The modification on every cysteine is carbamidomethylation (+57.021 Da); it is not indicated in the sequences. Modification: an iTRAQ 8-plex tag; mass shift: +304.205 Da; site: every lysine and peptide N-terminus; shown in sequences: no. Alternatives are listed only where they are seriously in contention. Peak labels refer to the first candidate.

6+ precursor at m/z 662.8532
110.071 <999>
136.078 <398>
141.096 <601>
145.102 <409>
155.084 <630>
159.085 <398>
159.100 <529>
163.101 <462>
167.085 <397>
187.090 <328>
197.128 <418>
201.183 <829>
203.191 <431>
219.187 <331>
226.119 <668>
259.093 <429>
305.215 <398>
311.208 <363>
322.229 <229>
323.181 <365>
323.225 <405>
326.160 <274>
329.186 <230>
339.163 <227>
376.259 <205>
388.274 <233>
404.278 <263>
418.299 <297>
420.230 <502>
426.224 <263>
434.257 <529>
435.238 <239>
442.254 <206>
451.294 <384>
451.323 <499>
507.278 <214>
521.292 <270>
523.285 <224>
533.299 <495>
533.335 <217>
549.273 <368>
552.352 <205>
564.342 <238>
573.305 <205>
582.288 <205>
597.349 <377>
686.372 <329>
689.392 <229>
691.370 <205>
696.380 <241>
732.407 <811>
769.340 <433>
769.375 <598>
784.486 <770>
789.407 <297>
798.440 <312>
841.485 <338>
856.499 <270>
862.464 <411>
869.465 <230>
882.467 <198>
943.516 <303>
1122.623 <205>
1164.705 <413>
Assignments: 110.071 [immonium H] | 226.119 [int APG] | 305.215 [intact tag] | 418.299 [b1] | 426.224 [b5-18^2] | 435.238 [b5^2] | 451.323 [y1] | 533.299 [b7^2] | 533.335 [b2] | 696.380 [b11-18^2] | 732.407 [b4] | 784.486 [y4] | 789.407 [b13-18^2] | 798.440 [b13^2] | 841.485 [a5] | 869.465 [b5] | 882.467 [y5-17] | 1122.623 [b8] | 1164.705 [y8-18]
Best match: IDQAHPVGVTSVSWAPSTAPGALVGSGLLDPVHK (very likely)
PTMs: only the fixed ones
Mass error: -24.5 ppm
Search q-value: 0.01
Species: Arachis hypogaea
Observed mass: 3971.076 Da
Residues the ladder does not order: Q3-A4, P6-V7, V9-S13, W14-D30, P31-H33

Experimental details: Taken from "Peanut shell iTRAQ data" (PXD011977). The sample originates from Arachis hypogaea. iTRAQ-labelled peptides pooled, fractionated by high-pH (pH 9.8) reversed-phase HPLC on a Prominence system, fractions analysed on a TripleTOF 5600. Digested with trypsin. These spectra were measured on TripleTOF 5600.